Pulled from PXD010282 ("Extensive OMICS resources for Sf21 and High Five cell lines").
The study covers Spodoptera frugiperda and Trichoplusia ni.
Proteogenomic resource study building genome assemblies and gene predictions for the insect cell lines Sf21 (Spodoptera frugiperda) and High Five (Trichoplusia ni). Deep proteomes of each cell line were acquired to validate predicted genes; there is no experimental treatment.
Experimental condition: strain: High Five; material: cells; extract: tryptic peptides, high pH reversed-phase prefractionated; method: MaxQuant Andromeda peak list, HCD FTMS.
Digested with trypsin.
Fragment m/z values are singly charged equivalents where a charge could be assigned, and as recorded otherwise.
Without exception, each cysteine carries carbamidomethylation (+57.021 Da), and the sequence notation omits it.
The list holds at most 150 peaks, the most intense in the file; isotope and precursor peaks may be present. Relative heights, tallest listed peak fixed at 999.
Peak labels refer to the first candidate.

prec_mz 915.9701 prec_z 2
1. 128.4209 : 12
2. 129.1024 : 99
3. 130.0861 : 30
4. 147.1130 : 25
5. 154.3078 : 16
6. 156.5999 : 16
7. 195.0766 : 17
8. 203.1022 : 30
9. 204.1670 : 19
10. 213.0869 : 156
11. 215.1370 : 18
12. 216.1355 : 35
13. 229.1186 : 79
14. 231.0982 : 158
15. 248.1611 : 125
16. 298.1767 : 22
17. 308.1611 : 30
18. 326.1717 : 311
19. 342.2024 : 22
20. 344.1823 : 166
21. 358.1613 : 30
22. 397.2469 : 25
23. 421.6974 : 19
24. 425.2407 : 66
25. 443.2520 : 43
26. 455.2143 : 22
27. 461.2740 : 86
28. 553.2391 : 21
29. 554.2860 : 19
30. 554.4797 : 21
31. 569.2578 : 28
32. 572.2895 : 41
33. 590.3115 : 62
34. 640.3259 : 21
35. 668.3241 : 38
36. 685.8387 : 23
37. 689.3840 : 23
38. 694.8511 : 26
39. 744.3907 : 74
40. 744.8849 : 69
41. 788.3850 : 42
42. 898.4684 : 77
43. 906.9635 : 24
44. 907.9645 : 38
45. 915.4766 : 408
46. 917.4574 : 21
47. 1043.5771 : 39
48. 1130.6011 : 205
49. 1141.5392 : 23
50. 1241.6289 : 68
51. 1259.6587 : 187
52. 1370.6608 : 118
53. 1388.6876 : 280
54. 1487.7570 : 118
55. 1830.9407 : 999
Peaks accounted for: 147.1130 y1; 248.1611 y2; 461.2740 y4; 590.3115 y5; 689.3840 y6; 1043.5771 y9; 1130.6011 y10; 1259.6587 y11; 1388.6876 y12; 694.8511 y12 2+; 1487.7570 y13; 744.3907 y13 2+; 231.0982 b2; 344.1823 b3; 443.2520 b4; 572.2895 b5; 1241.6289 b11; 1370.6608 b12; 685.8387 b12 2+; 129.1024 y1-H2O; 130.0861 y1-NH3; 213.0869 b2-H2O; 326.1717 b3-H2O; 425.2407 b4-H2O; 554.2860 b5-H2O; 203.1022 a2; 906.9635 precursor-H2O 2+; 1830.9407 precursor; 216.1355 internal-SK; 229.1186 internal-VE; 342.2024 internal-IVE; 358.1613 internal-VEE; 455.2143 internal-PEVE; 569.2578 internal-PEVEN; 668.3241 internal-PEVENV
Peptide: ETIVEESKPEVENVTK (0.99)
Modified residues: none; Elemental formula: C78H131N19O31; Theoretical neutral mass: 1829.9258 Da; Mass error: -0.1 ppm; Intensity explained: 81%; Bond coverage: 11 of 15; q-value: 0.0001; Precursor neutral mass: 1829.926 Da; Order not shown by the fragments: E1-T2, K8-E10, N13-V14